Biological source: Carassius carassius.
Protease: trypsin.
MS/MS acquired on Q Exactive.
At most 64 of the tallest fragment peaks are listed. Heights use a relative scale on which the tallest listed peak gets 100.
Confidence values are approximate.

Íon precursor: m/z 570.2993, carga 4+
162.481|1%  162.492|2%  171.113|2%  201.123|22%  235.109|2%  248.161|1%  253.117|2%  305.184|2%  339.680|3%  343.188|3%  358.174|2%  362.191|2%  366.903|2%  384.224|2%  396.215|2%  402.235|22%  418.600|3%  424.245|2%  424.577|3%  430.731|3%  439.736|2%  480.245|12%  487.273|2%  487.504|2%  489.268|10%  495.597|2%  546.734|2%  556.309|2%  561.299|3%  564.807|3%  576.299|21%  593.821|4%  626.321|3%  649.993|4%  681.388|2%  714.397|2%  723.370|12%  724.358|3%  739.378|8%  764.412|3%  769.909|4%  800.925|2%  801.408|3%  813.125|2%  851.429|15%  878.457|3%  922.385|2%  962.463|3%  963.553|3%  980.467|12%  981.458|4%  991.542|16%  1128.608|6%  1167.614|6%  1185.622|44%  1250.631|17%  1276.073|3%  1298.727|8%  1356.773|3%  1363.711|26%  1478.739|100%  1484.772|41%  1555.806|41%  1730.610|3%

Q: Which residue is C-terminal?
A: That is lysine (K).

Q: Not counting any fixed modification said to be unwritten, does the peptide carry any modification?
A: None.

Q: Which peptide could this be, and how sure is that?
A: WRHPTVTIHGIEGAFSSPGTK, 0.99

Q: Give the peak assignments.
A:
y2	248.161
y3	305.184
y4	402.235
y5	489.268
y6	576.299
y7	723.370
y7(2+)	362.191
y9	851.429
y10	980.467
y16(2+)	800.925
b2	343.188
b3	480.245
b5(2+)	339.680
b7	878.457
b7(2+)	439.736
b8	991.542
b9	1128.608
b9(2+)	564.807
b10	1185.622
b11	1298.727
b13	1484.772
b13(3+)	495.597
b14	1555.806
b17(3+)	626.321
y4-H2O	384.224
y10-H2O	962.463
b7-H2O(2+)	430.731
b8-H2O(2+)	487.273
b10-H2O	1167.614
b14-NH3(2+)	769.909
a8	963.553
int GI	171.113
int TV	201.123
int FS	235.109

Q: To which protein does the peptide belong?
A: Cytosolic non-specific dipeptidase (cndp1, A0A6P6R0F0, Carassius auratus), residues 325 to 345.